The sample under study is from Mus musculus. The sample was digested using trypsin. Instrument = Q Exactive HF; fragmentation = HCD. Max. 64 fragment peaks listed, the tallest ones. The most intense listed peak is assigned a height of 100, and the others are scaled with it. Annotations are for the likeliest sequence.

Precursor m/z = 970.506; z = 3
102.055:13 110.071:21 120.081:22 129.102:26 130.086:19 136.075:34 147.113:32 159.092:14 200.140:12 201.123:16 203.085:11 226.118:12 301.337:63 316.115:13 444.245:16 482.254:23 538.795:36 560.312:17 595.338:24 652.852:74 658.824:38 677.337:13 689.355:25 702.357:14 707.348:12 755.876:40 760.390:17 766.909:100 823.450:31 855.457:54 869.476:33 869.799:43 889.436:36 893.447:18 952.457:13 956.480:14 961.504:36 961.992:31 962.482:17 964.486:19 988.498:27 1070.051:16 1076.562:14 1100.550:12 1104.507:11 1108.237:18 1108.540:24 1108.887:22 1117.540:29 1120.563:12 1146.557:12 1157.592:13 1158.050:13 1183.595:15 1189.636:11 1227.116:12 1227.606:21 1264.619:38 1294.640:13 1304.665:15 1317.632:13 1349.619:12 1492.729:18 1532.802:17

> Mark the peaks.
147.113 (y1 +K), 560.312 (y4 +ERQ), 689.355 (y5 +E), 760.390 (y6 +A), 889.436 (y7 +E), 988.498 (y8 +V), 1117.540 (y9 +E), 1264.619 (y10 +F), 1492.729 (y12 +DI), 482.254 (b9++), 538.795 (b10++ +L), 595.338 (b11++ +I), 652.852 (b12++ +D), 1532.802 (b14 +ID), 766.909 (b14++), 823.450 (b15++ +I), 961.504 (b17++ +FE), 129.102 (y1-H2O), 130.086 (y1-NH3), 964.486 (parent-H2O+++), 102.055 (Imm-E), 110.071 (Imm-H), 120.081 (Imm-F)

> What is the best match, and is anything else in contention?
TSDHRPVVALIDIDIFEVEAEERQK 99%